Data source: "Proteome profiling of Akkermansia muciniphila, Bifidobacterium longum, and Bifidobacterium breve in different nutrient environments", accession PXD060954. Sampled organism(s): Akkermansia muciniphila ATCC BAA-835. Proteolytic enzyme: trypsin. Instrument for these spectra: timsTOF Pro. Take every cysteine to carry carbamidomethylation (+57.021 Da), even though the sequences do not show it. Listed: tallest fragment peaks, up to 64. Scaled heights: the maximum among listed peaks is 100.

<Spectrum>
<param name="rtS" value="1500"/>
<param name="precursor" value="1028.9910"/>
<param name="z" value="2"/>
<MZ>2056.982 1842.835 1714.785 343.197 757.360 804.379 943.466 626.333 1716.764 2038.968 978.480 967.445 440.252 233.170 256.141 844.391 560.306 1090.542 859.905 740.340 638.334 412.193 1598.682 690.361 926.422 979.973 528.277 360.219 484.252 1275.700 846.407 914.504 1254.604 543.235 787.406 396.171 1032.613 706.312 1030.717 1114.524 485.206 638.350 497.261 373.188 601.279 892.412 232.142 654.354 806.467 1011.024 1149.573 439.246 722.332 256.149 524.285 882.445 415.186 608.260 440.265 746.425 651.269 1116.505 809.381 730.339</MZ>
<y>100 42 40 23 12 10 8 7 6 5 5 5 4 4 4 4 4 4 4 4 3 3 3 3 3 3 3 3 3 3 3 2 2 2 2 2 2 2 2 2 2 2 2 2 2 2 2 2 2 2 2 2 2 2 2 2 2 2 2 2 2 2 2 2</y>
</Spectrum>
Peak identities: y2 = 232.142, y6 = 560.306, y8 = 804.379, y9 = 967.445, y10 = 1114.524, y14++ = 809.381, y15 = 1714.785, y16 = 1842.835, y17++ = 978.480, b3 = 343.197, b4 = 440.252, b5 = 626.333, b6 = 757.360, b7 = 844.391, b8 = 943.466, b9 = 1090.542, b6-NH3 = 740.340, p = 2056.982, QPWM internal = 543.235, PWMSV internal = 601.279
Sequence: TLQPWMSVFYDETGAVGR
Conf.: almost certain
Next best: none
Formula: C93H137N23O28S
Error: -2.4 ppm
Matched intensity: 72%
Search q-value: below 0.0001
Protein match: glycine--tRNA ligase (Amuc_1774, B2UMN6)
Protein's organism: Akkermansia muciniphila
Observed mass: 2055.967 Da
Residues whose order the peaks leave open: D11-E12, T13-V16, G17-R18